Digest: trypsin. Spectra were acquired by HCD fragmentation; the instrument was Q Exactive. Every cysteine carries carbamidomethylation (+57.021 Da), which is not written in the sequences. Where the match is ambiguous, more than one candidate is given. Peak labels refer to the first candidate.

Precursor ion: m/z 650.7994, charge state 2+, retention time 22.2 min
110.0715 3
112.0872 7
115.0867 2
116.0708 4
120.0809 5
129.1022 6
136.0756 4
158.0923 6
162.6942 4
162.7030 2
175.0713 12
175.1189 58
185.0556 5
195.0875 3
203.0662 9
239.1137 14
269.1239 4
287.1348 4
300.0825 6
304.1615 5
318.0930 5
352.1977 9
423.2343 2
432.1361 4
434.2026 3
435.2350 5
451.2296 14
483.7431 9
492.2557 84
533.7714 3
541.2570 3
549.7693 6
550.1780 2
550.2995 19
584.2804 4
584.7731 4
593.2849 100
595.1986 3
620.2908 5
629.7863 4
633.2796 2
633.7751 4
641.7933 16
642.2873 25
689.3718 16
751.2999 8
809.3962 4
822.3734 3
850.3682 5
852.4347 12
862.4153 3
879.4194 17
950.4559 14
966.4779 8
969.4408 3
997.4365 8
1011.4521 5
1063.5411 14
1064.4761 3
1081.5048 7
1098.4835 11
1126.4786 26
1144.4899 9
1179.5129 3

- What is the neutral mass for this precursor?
  Multiplying (m/z − 1.00728) by 2 gives a neutral mass of 1299.584 Da.

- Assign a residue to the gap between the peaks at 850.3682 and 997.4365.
  The interval measures 147.0683 and matches phenylalanine (F), residue mass 147.0684.

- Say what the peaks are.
  175.12 = y(1) +R | 304.16 = y(2) +E | 451.23 = y(3) +F | 550.30 = y(4) +V | 435.24 = y(6)++ +YR | 492.26 = y(7)++ +N | 549.77 = y(8)++ +D | 593.28 = y(9)++ +S | 203.07 = b(2) +DS | 318.09 = b(3) +D | 432.14 = b(4) +N | 595.20 = b(5) +Y | 751.30 = b(6) +R | 850.37 = b(7) +V | 997.44 = b(8) +F | 1126.48 = b(9) +E | 158.09 = y(1)-NH3 | 287.13 = y(2)-NH3 | 434.20 = y(3)-NH3 | 689.37 = y(5)-NH3 | 852.43 = y(6)-NH3 | 966.48 = y(7)-NH3 | 483.74 = y(7)-NH3++ | 1081.50 = y(8)-NH3 | 541.26 = y(8)-NH3++ | 584.28 = y(9)-H2O++ | 584.77 = y(9)-NH3++ | 185.06 = b(2)-H2O | 300.08 = b(3)-H2O | 175.07 = a(2) | 822.37 = a(7) | 969.44 = a(8) | 1098.48 = a(9) | 641.79 = parent-H2O++ | 642.29 = parent-NH3++ | 112.09 = imm R-NH3 | 120.08 = imm F | 136.08 = imm Y

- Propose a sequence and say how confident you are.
  DSDNYRVFER [almost certain, 99%]

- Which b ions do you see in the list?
  b2, b3, b4, b5, b6, b7, b8 and b9.